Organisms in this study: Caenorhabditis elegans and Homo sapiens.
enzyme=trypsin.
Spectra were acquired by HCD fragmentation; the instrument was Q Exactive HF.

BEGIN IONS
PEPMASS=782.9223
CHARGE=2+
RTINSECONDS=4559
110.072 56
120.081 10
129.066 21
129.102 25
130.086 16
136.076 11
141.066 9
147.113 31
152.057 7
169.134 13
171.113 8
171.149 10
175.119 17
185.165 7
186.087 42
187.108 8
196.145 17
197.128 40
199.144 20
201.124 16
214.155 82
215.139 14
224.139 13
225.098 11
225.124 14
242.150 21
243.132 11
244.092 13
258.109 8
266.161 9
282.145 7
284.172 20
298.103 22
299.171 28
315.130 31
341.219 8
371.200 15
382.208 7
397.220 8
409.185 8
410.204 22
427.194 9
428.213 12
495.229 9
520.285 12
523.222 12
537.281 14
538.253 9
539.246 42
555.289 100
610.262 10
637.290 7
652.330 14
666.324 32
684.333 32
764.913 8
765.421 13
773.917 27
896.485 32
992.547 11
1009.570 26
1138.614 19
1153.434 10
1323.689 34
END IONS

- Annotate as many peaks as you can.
  147.11 is y1+ +K, 284.17 is y2+ +H, 371.20 is y3+ +S, 555.29 is y5+ +PS, 684.33 is y6+ +E, 896.49 is y8+ +LV, 1009.57 is y9+ +L, 1138.61 is y10+ +E, 1323.69 is y12+ +GQ, 242.15 is b2+ +QI, 299.17 is b3+ +G, 129.10 is y1-H2O+, 130.09 is y1-NH3+, 266.16 is y2-H2O+, 537.28 is y5-H2O+, 666.32 is y6-H2O+, 224.14 is b2-H2O+, 225.12 is b2-NH3+, 282.15 is b3-NH3+, 410.20 is b4-NH3+, 539.25 is b5-NH3+, 652.33 is b6-NH3+, 765.42 is b7-NH3+, 992.55 is b9-H2O+, 214.16 is a2+, 773.92 is p-H2O++, 171.11 is internal IG, 186.09 is internal GQ, 215.14 is internal EL-CO, 225.10 is internal SH, 243.13 is internal EL, 258.11 is internal QE, 315.13 is internal GQE, 409.19 is internal PSSH, 428.21 is internal IGQE, 110.07 is H immonium

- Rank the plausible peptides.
  QIGQELLVEPSSHK
P(correct): 99%

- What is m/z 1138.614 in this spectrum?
  m/z 1138.614 is identified as y10+, representing the last 10 residues (ELLVEPSSHK), charge 1+.

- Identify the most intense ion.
  Identity of m/z 555.289: y5+ - the last 5 residues (PSSHK), charge 1+.

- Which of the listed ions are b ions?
  b2 and b3.